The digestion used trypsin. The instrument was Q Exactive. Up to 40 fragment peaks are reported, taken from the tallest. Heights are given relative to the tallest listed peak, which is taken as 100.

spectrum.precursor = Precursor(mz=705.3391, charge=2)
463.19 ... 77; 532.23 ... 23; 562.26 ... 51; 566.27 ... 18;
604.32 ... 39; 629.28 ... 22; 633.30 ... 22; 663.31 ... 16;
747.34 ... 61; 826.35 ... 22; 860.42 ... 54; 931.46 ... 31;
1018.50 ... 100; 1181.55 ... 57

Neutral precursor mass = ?
With 1.00728 as the proton mass, (m/z − 1.00728) × 2 = 1408.664 Da.

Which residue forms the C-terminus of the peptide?
Tyrosine (Y).

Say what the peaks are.
463.19 (y4), 532.23 (b5-H2O), 562.26 (y5), 633.30 (y6), 747.34 (y7), 860.42 (y8), 931.46 (y9), 1018.50 (y10), 1181.55 (y11)

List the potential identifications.
DIYSALNAVSGHY
Est. probability: 99%
Other candidates: none